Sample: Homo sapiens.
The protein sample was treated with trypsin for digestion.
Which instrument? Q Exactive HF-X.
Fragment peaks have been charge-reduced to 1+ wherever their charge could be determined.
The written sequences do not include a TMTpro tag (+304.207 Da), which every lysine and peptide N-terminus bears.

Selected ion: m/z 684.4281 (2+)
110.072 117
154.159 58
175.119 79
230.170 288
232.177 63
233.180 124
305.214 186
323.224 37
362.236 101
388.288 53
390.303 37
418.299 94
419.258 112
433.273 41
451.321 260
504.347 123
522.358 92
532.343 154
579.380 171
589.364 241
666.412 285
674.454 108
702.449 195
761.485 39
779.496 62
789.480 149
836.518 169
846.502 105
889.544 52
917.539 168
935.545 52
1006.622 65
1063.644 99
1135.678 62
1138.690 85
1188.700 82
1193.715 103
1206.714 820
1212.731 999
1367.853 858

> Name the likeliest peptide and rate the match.
GGLGLSGAK
Posterior probability: 99%

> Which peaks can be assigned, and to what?
1367.853: parent; 666.412: y4; 451.321: y1; 589.364: b4; 702.449: b5; 305.214: cleaved tag; 579.380: y3; 836.518: y6; 917.539: b8; 532.343: b3; 789.480: b6; 504.347: a3; 419.258: b2; 674.454: a5; 846.502: b7; 362.236: b1; 522.358: y2; 1006.622: y8; 779.496: y5; 889.544: a8; 761.485: y5-H2O

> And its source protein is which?
Cytochrome b-c1 complex subunit 2, mitochondrial (UQCRC2, P22695), residues 242 to 250.

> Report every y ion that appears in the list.
y1, y2, y3, y4, y5, y6 and y8.

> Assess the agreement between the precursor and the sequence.
Calculated m/z 684.4287 implies an error of -0.9 ppm.

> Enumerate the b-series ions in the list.
b1, b2, b3, b4, b5, b6, b7 and b8.